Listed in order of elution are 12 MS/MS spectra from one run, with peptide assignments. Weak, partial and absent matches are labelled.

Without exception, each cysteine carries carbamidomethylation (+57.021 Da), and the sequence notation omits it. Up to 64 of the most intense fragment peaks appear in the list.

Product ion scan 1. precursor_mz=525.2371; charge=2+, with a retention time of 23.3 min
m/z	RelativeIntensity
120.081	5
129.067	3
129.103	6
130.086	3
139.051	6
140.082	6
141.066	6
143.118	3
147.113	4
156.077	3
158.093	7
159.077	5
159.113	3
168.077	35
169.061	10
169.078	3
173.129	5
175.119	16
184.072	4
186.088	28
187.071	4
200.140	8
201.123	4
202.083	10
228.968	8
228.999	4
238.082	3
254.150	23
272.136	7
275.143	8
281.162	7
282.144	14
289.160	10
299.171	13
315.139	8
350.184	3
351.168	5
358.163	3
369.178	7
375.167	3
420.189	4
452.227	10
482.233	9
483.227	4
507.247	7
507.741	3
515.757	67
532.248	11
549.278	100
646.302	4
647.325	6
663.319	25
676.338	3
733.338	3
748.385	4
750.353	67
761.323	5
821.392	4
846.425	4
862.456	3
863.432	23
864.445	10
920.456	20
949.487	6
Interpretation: GEDTMNLNR - 65%; alternatively another sequence or form - 35%
Measured neutral mass: 1048.460 Da
Fragment assignments: 158.093 = y1-NH3, 159.077 = a2, 169.061 = b2-H2O, 175.119 = y1, 187.071 = b2, 272.136 = y2-NH3, 289.160 = y2, 647.325 = y5, 748.385 = y6, 761.323 = b7

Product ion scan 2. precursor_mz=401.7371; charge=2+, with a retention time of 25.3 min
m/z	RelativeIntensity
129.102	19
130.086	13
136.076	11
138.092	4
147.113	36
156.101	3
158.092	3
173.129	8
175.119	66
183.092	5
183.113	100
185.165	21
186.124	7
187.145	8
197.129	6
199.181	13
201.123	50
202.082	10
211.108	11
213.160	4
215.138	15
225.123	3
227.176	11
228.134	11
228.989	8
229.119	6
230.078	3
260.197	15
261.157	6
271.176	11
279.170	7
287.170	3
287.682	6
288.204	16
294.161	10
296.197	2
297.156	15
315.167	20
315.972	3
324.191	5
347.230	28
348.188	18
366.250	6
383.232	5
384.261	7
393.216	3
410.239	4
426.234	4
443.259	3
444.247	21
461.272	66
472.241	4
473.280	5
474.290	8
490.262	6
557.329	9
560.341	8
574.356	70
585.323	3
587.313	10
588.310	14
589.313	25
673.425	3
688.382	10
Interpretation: EVLNSIK - 95%
Monoisotopic mass: 801.4596 Da
Intensity explained: 44%
Measured neutral mass: 801.460 Da
Fragment assignments: 129.102 = y1-H2O, 130.086 = y1-NH3, 147.113 = y1, 201.123 = a2, 211.108 = b2-H2O, 229.119 = b2, 260.197 = y2, 279.170 = y5-NH3²⁺, 287.682 = y5²⁺, 297.156 = LNS-H2O internal, 315.167 = LNS internal, 324.191 = b3-H2O, 347.230 = y3, 443.259 = y4-H2O, 444.247 = y4-NH3, 461.272 = y4, 557.329 = y5-NH3, 574.356 = y5, 673.425 = y6

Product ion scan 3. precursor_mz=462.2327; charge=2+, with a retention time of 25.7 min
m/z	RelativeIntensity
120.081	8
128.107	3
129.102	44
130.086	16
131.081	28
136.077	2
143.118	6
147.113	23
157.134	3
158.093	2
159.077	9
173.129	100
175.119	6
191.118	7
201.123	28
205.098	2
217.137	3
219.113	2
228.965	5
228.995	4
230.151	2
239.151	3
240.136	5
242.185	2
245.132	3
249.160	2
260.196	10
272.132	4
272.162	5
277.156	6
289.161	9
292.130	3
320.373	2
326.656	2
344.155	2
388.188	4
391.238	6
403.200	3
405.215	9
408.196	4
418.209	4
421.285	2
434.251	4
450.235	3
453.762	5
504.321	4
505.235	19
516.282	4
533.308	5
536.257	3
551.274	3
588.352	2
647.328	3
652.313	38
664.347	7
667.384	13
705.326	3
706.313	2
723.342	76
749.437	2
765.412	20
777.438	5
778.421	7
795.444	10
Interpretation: SIAFSENR - 95%
Monoisotopic mass: 922.4508 Da
Intensity explained: 50%
Measured neutral mass: 922.451 Da
Fragment assignments: 120.081 = imm. F, 158.093 = y1-NH3, 173.129 = a2, 175.119 = y1, 191.118 = AF-CO internal, 201.123 = b2, 219.113 = AF internal, 272.132 = y2-NH3, 272.162 = b3, 289.161 = y2, 326.656 = y5²⁺, 418.209 = y3, 505.235 = y4, 652.313 = y5, 705.326 = y6-H2O, 706.313 = y6-NH3, 723.342 = y6

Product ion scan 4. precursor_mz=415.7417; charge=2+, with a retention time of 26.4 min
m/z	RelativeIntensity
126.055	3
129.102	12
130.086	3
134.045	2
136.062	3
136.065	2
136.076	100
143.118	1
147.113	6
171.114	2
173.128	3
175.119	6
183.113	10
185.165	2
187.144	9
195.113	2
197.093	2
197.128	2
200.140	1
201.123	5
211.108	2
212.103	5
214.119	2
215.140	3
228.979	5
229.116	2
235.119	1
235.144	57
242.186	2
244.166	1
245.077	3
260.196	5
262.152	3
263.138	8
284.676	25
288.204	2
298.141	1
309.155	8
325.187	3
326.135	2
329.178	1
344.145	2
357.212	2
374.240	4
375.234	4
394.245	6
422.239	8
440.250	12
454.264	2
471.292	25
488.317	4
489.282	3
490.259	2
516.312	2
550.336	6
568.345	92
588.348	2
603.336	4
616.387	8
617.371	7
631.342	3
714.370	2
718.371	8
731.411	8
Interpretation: VYPPNLK - 98%
Monoisotopic mass: 829.4698 Da
Intensity explained: 71%
Measured neutral mass: 829.469 Da
Fragment assignments: 129.102 = y1-H2O, 130.086 = y1-NH3, 136.076 = imm. Y, 147.113 = y1, 195.113 = PP internal, 212.103 = PN internal, 235.144 = a2, 242.186 = y2-H2O, 260.196 = y2, 263.138 = b2, 284.676 = y5²⁺, 309.155 = PPN internal, 325.187 = PNL internal, 357.212 = y3-NH3, 374.240 = y3, 422.239 = PPNL internal, 454.264 = y4-NH3, 471.292 = y4, 568.345 = y5, 731.411 = y6

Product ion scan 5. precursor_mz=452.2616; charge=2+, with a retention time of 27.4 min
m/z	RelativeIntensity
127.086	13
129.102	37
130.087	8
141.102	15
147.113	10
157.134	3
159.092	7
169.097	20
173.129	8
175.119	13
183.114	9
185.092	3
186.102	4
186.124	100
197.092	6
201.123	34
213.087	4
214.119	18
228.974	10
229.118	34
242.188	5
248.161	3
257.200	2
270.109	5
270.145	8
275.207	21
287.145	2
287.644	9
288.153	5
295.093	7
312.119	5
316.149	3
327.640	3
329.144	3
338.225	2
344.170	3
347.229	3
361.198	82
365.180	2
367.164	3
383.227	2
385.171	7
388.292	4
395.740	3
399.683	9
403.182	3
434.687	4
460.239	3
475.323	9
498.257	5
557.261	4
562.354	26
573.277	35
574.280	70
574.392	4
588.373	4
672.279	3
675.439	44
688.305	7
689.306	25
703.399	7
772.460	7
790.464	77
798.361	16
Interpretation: LSDAGLVTK - 55%; alternatively another sequence or form - 45%
Measured neutral mass: 902.509 Da
Fragment assignments: 129.102 = y1-H2O, 130.087 = y1-NH3, 147.113 = y1, 173.129 = a2, 183.114 = b2-H2O, 201.123 = b2, 248.161 = y2, 288.153 = a3, 316.149 = b3, 347.229 = y3, 588.373 = y6, 703.399 = y7

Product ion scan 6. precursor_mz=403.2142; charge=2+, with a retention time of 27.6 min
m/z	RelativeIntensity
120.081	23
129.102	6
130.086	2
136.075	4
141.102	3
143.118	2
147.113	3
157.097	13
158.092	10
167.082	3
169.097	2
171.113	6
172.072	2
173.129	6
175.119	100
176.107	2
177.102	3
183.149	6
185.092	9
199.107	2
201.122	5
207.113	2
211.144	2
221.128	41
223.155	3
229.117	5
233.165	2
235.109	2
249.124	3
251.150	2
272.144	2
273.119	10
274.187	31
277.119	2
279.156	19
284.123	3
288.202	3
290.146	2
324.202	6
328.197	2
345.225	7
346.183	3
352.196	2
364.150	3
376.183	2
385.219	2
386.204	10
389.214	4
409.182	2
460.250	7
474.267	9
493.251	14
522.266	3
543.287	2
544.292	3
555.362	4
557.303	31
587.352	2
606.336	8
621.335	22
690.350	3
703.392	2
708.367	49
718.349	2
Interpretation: TFPADVR - 75%; alternatively another sequence or form - 25%
Measured neutral mass: 804.414 Da
Fragment assignments: 120.081 = imm. F, 141.102 = PA-CO internal, 158.092 = y1-NH3, 169.097 = PA internal, 175.119 = y1, 221.128 = a2, 249.124 = b2, 274.187 = y2, 279.156 = y5²⁺, 284.123 = PAD internal, 389.214 = y3, 460.250 = y4, 557.303 = y5

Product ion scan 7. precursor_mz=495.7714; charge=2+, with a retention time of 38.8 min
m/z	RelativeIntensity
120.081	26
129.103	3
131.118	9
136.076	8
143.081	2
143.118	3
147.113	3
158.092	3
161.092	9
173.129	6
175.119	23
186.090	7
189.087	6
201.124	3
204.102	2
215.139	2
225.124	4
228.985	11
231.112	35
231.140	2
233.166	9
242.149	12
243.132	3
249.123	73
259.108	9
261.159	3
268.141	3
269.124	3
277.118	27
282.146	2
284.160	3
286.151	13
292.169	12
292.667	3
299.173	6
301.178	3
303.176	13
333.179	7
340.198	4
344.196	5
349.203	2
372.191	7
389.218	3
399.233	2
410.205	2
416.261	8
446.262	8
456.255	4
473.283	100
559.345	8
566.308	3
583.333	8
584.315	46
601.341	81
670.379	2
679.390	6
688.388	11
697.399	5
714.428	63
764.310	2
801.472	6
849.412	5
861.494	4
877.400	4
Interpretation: EFLQGLQR - 99%
Monoisotopic mass: 989.5294 Da
Intensity explained: 71%
Measured neutral mass: 989.528 Da
Fragment assignments: 120.081 = imm. F, 158.092 = y1-NH3, 175.119 = y1, 233.166 = FL-CO internal, 242.149 = LQ internal, 249.123 = a2, 259.108 = b2-H2O, 261.159 = FL internal, 277.118 = b2, 286.151 = y2-NH3, 299.173 = LQG internal, 301.178 = y5²⁺, 303.176 = y2, 349.203 = y6-NH3²⁺, 372.191 = b3-H2O, 389.218 = FLQ internal, 399.233 = y3-NH3, 416.261 = y3, 456.255 = y4-NH3, 473.283 = y4, 584.315 = y5-NH3, 601.341 = y5, 697.399 = y6-NH3, 714.428 = y6, 861.494 = y7

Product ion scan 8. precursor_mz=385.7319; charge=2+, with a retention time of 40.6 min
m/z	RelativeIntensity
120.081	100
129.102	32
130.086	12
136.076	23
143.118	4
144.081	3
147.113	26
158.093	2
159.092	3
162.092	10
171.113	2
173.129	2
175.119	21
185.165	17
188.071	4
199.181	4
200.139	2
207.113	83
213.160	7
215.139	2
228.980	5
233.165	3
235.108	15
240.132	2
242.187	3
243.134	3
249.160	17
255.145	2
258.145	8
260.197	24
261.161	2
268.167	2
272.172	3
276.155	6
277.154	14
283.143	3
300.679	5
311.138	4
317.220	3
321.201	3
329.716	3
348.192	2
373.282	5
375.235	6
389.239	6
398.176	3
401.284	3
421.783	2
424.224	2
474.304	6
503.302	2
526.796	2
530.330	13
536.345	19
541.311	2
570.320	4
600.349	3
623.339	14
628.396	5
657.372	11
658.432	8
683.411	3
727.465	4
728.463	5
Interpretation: VAPWGLK - 75%; alternatively another sequence or form - 25%
Measured neutral mass: 769.449 Da
Fragment assignments: 129.102 = y1-H2O, 130.086 = y1-NH3, 143.118 = a2, 147.113 = y1, 159.092 = imm. W, 171.113 = b2, 242.187 = y2-H2O, 260.197 = y2, 268.167 = b3, 300.679 = y5²⁺, 317.220 = y3, 503.302 = y4, 600.349 = y5

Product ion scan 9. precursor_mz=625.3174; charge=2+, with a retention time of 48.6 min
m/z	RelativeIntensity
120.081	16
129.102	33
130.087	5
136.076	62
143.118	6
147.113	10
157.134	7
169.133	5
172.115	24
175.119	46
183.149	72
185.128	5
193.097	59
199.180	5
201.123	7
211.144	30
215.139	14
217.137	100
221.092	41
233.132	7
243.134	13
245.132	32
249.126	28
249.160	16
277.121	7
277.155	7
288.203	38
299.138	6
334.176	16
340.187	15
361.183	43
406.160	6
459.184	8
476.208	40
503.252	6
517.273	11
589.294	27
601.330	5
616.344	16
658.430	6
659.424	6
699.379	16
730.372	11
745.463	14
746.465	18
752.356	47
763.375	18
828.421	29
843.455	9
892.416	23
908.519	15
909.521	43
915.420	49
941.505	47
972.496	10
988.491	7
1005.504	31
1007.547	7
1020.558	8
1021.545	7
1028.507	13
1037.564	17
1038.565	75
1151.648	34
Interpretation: MIM[+15.9949]EIVNDLR - 70%; alternatively another sequence or form - 30%
Measured neutral mass: 1248.620 Da
Fragment assignments: 175.119 = y1, 217.137 = a2, 245.132 = b2, 288.203 = y2, 503.252 = y8²⁺, 517.273 = y4, 616.344 = y5, 941.505 = y8-CH4SO, 1005.504 = y8

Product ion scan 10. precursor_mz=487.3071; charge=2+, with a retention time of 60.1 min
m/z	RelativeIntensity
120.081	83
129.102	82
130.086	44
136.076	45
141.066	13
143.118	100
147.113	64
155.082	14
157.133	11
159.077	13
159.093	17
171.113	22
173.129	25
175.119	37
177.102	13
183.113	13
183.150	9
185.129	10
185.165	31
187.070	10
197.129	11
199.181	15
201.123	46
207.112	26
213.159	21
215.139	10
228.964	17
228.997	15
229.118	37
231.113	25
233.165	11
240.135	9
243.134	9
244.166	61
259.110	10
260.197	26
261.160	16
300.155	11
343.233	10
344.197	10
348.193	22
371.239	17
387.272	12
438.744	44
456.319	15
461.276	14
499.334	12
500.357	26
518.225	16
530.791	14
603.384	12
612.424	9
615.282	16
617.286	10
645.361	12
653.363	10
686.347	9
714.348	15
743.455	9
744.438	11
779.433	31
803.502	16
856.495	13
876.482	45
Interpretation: GLSLFLVPK - 95%
Monoisotopic mass: 972.6008 Da
Intensity explained: 38%
Measured neutral mass: 972.600 Da
Fragment assignments: 120.081 = imm. F, 129.102 = y1-H2O, 130.086 = y1-NH3, 143.118 = a2, 147.113 = y1, 171.113 = b2, 240.135 = b3-H2O, 244.166 = y2, 343.233 = y3, 348.193 = SLF internal, 456.319 = y4, 461.276 = LSLF internal, 603.384 = y5, 803.502 = y7

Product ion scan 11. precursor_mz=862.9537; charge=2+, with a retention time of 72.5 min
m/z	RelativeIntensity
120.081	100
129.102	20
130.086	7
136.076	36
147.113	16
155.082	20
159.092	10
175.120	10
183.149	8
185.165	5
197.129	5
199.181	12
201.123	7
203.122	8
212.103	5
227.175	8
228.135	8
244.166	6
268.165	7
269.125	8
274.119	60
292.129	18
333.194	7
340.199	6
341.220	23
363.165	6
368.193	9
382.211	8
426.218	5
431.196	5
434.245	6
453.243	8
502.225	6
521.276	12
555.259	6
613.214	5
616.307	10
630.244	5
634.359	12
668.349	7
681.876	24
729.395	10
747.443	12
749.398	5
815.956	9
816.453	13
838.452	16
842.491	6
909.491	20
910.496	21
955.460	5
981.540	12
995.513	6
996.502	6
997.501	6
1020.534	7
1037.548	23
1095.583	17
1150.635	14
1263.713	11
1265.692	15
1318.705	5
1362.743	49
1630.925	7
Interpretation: none found
Measured neutral mass: 1723.893 Da

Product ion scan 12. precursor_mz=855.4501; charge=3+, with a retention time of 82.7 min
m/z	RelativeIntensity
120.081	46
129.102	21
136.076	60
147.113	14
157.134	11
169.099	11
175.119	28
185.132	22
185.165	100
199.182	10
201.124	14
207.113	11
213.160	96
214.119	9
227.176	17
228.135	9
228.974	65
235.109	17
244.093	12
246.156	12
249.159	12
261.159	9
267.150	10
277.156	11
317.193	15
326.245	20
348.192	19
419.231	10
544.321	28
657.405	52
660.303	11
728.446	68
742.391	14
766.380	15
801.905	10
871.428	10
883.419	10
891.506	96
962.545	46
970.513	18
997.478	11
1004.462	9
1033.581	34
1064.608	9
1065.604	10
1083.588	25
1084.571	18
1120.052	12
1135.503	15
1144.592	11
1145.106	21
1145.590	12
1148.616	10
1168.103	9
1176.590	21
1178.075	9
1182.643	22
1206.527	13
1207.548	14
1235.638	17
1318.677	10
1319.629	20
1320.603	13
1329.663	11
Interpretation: unidentified
Measured neutral mass: 2563.328 Da

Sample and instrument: Conditions of this sample: organism: Metallosphaera javensis and Candidatus Micrarchaeota ARM-1; material: whole cells; treatment: co-culture with symbiont ARM-1. Protease for the digest: trypsin. Peptides were fragmented with HCD and the spectra were recorded on Orbitrap Exploris 480.